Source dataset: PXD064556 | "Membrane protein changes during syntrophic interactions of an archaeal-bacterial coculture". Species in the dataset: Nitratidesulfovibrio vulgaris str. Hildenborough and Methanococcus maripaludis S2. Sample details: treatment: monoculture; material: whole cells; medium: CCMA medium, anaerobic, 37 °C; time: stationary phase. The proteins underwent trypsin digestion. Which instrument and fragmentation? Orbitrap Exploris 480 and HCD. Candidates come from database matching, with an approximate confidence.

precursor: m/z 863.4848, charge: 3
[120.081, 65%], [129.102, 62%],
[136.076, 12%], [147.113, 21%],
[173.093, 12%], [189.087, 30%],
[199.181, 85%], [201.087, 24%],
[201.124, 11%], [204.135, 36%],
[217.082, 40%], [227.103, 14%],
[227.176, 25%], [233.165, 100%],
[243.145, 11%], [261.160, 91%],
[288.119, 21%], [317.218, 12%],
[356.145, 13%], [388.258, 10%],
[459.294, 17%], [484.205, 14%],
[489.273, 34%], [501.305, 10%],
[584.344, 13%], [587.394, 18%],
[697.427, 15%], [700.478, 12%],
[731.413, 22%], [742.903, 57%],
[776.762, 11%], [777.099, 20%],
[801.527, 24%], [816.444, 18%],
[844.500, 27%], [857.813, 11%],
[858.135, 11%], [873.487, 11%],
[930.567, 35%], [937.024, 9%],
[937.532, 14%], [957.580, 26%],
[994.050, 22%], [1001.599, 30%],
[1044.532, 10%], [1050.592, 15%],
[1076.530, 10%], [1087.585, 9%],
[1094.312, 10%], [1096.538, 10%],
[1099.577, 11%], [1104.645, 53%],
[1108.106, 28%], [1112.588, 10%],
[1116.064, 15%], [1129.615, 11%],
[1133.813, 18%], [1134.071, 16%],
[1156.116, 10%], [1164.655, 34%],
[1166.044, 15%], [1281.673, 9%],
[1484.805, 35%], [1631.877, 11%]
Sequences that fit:
1. FLIDINKLFPEEQAETLKAAIGK, about even
2. FLIDINKLFPEEQAETIKAAIGK, about even
Measured neutral mass: 2587.433 Da
Assignments (top candidate):
* 120.08 = imm. F
* 129.10 = y1-H2O
* 147.11 = y1
* 173.09 = int. AE-CO
* 199.18 = int. LI-CO
* 201.09 = int. AE
* 204.14 = y2
* 227.10 = int. PE
* 227.18 = int. LI
* 233.17 = a2
* 243.15 = int. NK
* 261.16 = b2
* 317.22 = y3
* 356.15 = int. PEE
* 388.26 = y4
* 459.29 = y5
* 484.21 = int. PEEQ
* 489.27 = b4
* 501.31 = y10^2
* 584.34 = b5-H2O
* 587.39 = y6
* 700.48 = y7
* 742.90 = y14^2
* 801.53 = y8
* 816.44 = y15^2
* 844.50 = b7
* 857.81 = precursor-NH3^3
* 930.57 = y9
* 937.02 = y17^2
* 937.53 = y17^2 iso1
* 957.58 = b8
* 994.05 = y18^2
* 1001.60 = y10
* 1050.59 = y19^2
* 1104.65 = b9
* 1108.11 = y20^2
* 1164.66 = y21^2
* 1484.81 = y14
* 1631.88 = y15